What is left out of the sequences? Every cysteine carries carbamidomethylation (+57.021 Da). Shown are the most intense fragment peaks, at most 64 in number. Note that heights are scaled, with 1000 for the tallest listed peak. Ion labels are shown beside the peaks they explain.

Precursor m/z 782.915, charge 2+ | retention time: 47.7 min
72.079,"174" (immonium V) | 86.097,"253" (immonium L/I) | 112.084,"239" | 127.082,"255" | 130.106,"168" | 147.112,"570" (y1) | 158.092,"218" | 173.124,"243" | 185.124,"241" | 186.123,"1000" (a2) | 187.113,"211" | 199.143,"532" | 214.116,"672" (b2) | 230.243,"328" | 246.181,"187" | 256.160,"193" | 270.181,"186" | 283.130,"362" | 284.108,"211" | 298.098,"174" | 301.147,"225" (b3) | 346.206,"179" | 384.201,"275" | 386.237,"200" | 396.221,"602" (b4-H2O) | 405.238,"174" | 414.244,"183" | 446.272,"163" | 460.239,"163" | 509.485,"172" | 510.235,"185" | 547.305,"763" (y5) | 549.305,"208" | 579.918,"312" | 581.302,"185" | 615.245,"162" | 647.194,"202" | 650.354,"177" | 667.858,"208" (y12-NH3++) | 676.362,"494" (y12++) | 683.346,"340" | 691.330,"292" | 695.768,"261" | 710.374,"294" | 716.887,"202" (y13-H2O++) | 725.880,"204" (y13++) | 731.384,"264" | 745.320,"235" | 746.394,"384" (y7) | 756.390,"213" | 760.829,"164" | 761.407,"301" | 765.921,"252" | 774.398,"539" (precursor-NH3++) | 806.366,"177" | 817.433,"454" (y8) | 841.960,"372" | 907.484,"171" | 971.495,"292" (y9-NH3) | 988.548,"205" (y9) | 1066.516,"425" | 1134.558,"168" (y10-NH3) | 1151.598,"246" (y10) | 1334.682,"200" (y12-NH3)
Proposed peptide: NVSIYK[Carbamyl]AQASALEK
P(correct): 0.90
Mods: carbamylation on K6
Chemical formula: C68H113N19O23
Monoisotopic mass: 1563.8257 Da
Matched intensity: 43%
Observed mass: 1563.815 Da
Order taken from the database: Q8-A9, S10-E13

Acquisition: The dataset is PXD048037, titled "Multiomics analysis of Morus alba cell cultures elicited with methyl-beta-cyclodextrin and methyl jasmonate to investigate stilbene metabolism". The origin of the sample is Morus alba. Cleavage enzyme: trypsin. Acquisition: CID on 6550 iFunnel Q-TOF LC/MS.